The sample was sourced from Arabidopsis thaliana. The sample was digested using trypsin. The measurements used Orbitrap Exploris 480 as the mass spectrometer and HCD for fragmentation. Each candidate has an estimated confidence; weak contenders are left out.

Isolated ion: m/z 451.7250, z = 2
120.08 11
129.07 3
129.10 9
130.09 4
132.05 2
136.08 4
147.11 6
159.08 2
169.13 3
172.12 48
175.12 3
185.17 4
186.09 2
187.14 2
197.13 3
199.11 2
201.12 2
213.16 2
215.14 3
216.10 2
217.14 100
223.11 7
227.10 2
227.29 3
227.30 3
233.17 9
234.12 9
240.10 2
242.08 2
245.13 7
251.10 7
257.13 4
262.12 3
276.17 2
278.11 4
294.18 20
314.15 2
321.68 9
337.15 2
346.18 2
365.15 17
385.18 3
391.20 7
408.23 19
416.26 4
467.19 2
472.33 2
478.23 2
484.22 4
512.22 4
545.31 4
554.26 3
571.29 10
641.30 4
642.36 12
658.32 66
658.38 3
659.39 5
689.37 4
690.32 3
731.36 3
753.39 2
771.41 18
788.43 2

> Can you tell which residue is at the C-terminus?
It is lysine (K).

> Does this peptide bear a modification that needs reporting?
Negative.

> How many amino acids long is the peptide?
A total of 7 residues.

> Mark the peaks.
y1 (147.11), y2 (294.18), y3 (408.23), y4 (571.29), y5 (658.32), y6 (771.41), b2 (245.13), y1-18 (129.10), y1-17 (130.09), y2-18 (276.17), y3-17 (391.20), y4-17 (554.26), y5-17 (641.30), y6-18 (753.39), a2 (217.14), internal-IS (201.12), internal-SY-28 (223.11), internal-NF-28 (234.12), internal-SY (251.10), internal-NF (262.12), internal-YN (278.11), internal-SYN (365.15), internal-ISYN (478.23), internal-SYNF (512.22), imm F (120.08), imm Y (136.08)

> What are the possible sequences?
MISYNFK (99%)

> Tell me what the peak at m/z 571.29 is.
m/z 571.29, ion y4, the last 4 residues (YNFK), charge 1+.

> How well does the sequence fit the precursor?
By calculation the m/z is 451.7257, which means an error of -1.5 ppm.

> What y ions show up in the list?
y1, y2, y3, y4, y5 and y6.